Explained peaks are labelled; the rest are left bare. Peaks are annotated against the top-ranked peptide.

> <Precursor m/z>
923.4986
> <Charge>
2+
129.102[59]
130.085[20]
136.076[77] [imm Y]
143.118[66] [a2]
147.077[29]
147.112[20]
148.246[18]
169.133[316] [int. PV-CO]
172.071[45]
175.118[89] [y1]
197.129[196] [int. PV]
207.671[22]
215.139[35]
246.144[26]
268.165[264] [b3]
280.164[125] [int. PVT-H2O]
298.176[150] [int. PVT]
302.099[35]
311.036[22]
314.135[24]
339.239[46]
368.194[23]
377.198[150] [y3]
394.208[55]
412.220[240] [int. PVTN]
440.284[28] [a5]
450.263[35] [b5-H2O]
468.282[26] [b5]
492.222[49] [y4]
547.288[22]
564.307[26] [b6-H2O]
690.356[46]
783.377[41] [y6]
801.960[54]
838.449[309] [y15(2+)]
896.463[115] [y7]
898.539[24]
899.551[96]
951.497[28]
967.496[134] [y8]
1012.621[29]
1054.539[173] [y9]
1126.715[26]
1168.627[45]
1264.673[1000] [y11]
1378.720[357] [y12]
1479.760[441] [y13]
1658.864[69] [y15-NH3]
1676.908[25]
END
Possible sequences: {"GLPVTNPLSAIYKDAMR": 0.99}
Calculated monoisotopic mass: 1844.9819 Da
Matched intensity: 84%
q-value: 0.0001
Source protein: Putative phosphomethylpyrimidine kinase (thiD, A0A060HDX8)
Order not shown by the fragments: G1-L2, P7-L8, Y12-K13, A15-M16

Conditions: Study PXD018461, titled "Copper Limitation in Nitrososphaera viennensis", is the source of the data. Sample from Nitrososphaera viennensis EN76. Conditions of this sample: strain: EN76; material: cells; treatment: copper limitation (TETA chelator); time: 13 days; extract: TRIzol protein extract. Digested with trypsin. For these measurements the instrument was Q Exactive Plus. These are deconvoluted peaks, so an ion of higher charge, the precursor included, can appear at its 1+ m/z.